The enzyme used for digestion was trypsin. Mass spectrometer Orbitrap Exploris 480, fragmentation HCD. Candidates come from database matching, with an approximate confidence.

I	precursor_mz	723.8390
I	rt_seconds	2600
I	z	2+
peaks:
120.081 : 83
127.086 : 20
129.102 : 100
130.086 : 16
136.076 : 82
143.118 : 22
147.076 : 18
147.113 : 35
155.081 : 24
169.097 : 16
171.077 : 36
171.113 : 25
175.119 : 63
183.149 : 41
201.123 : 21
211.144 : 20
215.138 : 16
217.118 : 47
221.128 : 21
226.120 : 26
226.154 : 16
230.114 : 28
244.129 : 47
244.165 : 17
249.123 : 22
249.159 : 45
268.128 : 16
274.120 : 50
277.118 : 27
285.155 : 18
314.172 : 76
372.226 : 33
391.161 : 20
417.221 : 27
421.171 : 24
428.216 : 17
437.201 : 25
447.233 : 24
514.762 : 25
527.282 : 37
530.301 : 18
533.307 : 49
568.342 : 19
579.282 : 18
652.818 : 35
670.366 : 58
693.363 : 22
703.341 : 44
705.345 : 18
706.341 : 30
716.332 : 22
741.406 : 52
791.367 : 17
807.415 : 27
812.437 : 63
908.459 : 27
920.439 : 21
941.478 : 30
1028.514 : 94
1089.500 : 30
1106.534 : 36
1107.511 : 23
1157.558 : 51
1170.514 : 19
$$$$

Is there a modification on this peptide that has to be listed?
Affirmative: oxidation on M4.

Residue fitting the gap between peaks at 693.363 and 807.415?
A gap of 114.052 fits asparagine (N), residue mass 114.043.

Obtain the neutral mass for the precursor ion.
First m/z − 1.00728, then × 2: 1445.663 Da.

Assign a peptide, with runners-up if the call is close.
1. IYDM(+15.99)TNYIANGR (99%)

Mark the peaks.
y1+	175.119
y4+	417.221
y5+	530.301
y6+	693.363
y7+	807.415
y8+	908.459
y10+	1170.514
a2+	249.159
immonium Y	136.076